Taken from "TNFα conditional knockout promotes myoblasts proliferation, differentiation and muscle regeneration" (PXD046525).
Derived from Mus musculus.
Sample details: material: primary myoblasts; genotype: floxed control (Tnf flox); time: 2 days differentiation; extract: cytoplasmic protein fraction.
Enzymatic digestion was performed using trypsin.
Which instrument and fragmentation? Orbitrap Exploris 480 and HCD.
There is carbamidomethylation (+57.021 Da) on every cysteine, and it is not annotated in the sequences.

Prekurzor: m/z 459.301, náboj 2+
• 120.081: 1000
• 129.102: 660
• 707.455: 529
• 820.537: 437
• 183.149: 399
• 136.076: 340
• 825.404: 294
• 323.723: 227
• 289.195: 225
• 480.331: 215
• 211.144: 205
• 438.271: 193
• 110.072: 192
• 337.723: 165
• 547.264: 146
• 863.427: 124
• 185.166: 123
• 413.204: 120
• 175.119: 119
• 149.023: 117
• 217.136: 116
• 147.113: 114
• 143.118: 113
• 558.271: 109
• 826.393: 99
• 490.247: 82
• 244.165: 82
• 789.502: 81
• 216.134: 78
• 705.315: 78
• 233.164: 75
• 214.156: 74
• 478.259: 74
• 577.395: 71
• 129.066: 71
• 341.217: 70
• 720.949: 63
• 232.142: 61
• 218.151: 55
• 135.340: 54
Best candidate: PLLRPPPK (confident, 99%)
Modifications: none
Elemental formula: C44H76N12O9
Monoisotopic mass: 916.5858 Da
Cleavages seen: 6 of 7
Species: Mus musculus
Neutral mass: 916.587 Da
Specificity: one end was not made by the enzyme
Stretches of unproven order: L3-R4
Annotation: y1-18 129.10; y6 707.46; y7 820.54; a2 183.15; b5^2 289.20; b4 480.33; b2 211.14; y4 438.27; b6^2 337.72; y1 147.11; y2 244.17; y3 341.22